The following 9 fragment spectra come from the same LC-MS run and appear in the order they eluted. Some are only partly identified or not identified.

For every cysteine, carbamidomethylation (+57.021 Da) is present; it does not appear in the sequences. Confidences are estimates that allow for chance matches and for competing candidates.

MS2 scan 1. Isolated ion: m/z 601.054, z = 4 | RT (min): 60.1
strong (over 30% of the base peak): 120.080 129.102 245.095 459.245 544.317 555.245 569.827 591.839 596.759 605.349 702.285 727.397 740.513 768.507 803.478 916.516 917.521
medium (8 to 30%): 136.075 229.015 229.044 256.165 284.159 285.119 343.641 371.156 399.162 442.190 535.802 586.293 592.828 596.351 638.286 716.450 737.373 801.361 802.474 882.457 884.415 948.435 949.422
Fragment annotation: 120.080 F immonium, 245.095 int PM(+15.99), 285.119 y2, 371.156 int PSAD, 399.162 y3, 442.190 int PSADA, 555.245 y5, 569.827 b11(2+), 596.351 b12-18(2+), 596.759 y10(2+), 605.349 b12(2+), 638.286 y6-64, 702.285 y6, 727.397 b14(2+), 740.513 a7, 768.507 b7, 801.361 y7
Matches:
* KRVIISAPSADAPM(+15.99)FVM(+15.99)GVNHE, probable

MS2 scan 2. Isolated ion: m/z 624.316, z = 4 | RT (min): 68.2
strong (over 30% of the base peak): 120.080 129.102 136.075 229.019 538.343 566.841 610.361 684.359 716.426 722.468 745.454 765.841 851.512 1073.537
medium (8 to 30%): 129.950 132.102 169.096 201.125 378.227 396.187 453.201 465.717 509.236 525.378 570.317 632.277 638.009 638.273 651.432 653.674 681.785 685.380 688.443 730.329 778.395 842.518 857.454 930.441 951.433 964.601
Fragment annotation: 378.227 y10(3+), 465.717 b9(2+), 509.236 b10(2+), 538.343 y4, 566.841 y10(2+), 610.361 y11(2+), 638.273 b12(2+), 651.432 y5, 681.785 b13(2+), 722.468 y6, 730.329 b14(2+), 765.841 b15(2+), 851.512 y7, 930.441 b9, 964.601 y8
Matches:
* KDERGSAADSEESPAIEAIHLLR, probable

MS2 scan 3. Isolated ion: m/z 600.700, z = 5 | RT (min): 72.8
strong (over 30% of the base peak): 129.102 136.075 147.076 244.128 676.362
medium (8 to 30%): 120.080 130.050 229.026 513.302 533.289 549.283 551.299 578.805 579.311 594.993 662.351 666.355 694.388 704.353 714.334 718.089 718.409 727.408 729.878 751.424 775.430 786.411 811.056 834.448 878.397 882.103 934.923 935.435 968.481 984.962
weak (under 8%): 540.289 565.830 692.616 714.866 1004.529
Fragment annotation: 120.080 F immonium, 130.050 y1-17, 136.075 Y immonium, 147.076 y1, 244.128 y2, 513.302 b5, 676.362 b6, 775.430 b7, 968.481 b18-17(2+)
Matches:
* KLGDVYVNDAFGTAHRAHSSM(+15.99)VGVNLPQ, uncertain

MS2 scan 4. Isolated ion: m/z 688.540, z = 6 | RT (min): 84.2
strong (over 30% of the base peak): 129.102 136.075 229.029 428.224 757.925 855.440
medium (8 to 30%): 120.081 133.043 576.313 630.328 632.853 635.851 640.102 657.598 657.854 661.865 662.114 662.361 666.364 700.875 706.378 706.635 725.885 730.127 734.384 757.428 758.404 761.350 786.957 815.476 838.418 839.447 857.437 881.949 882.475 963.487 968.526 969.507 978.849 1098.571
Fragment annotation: 120.081 b3-18(2+), 133.043 C(cam) immonium, 428.224 y7(2+), 630.328 y5, 786.957 b14-17(2+), 838.418 y7-17, 855.440 y7, 968.526 y8
Matches:
* KAGQVIRIICILSHPIKNTNDANSCQIIIPQNQVNR, uncertain

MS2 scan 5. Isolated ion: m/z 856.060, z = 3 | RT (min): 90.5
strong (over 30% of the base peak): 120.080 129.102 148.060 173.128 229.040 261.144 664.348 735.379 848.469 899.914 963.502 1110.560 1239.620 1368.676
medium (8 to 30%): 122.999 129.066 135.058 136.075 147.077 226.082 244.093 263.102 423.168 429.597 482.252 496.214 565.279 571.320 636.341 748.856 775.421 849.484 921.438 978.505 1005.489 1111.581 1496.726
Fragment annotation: 120.080 F immonium, 136.075 Y immonium, 148.060 y1, 261.144 y2, 263.102 int DF, 423.168 int CYV, 482.252 b8(2+), 565.279 b4, 664.348 b5, 735.379 b6, 748.856 b12(2+), 848.469 b7, 899.914 b15-17(2+), 963.502 b8, 1110.560 b9, 1239.620 b10
Matches:
* KLCYVALDFEQEM(+15.99)ATAASSSSLE, probable

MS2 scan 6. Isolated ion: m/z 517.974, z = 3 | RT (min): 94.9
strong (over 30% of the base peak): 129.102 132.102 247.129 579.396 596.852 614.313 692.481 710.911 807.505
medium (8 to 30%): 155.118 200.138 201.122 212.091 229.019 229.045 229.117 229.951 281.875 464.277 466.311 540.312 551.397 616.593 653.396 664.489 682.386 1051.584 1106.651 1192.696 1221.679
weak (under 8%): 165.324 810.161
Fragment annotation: 132.102 y1, 200.138 b2, 229.117 y2-18, 247.129 y2, 466.311 int PRVL, 540.312 b10(2+), 579.396 int PRVLL, 596.852 b11(2+), 614.313 b6, 653.396 b12(2+), 692.481 int PRVLLL, 710.911 b13(2+), 1192.696 b11
Matches:
* KAAVEDPRVLLLDL, probable

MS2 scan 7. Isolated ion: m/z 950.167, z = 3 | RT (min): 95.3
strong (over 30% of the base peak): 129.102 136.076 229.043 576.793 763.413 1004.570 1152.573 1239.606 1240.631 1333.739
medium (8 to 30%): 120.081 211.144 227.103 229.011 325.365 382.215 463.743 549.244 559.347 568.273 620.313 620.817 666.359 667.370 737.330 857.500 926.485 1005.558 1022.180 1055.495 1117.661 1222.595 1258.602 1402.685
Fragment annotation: 120.081 F immonium, 136.076 Y immonium, 227.103 int PE, 382.215 y7(2+), 463.743 y8(2+), 568.273 y10-17(2+), 576.793 y10(2+), 620.313 y11(2+), 620.817 y11(2+) 13C, 666.359 y6, 667.370 b12(2+), 763.413 y7, 857.500 b8, 926.485 y8, 1004.570 b9, 1117.661 b10, 1152.573 y10, 1222.595 y11-17, 1239.606 y11, 1333.739 b12, 1402.685 y12
Matches:
* KSTLINSLFLTDLYSPEYPGPSHRI, probable

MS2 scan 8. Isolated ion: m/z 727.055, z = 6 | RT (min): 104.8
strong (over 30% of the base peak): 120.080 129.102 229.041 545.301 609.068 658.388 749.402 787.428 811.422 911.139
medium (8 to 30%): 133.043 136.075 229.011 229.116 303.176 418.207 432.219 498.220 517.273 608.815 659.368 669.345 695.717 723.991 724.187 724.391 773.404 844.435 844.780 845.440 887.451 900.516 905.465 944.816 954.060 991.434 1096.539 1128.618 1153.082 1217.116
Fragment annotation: 133.043 C(cam) immonium, 229.116 int VE, 432.219 y3, 545.301 y4, 658.388 y5, 749.402 b21(3+), 787.428 y6, 811.422 b23(3+), 844.435 b24(3+), 887.451 b25(3+), 900.516 y7, 905.465 y16-17(2+), 911.139 b26(3+), 1128.618 y9
Matches:
* KLSPTDNLPRGSRAHITLGCAADVEAVQTGLDLLEILRQE, probable

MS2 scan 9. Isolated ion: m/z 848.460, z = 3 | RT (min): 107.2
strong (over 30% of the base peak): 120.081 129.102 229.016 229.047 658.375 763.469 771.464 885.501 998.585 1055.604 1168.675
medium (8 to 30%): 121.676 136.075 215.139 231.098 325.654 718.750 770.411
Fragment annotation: 658.375 b6, 771.464 b7, 885.501 b8, 998.585 b9, 1055.604 b10
Matches:
* KTITDVINIGIGGSDLGPLM(+15.99)VTEAL, probable

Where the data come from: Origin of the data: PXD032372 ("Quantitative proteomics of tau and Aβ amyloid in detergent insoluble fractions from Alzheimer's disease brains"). Species: Homo sapiens. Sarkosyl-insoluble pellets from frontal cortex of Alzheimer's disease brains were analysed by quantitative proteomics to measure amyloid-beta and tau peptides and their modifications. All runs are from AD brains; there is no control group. Conditions of this sample: material: frontal cortex; clinical group: Alzheimer's disease. Digestion protease: Lys-N. Setup: Orbitrap Eclipse, HCD.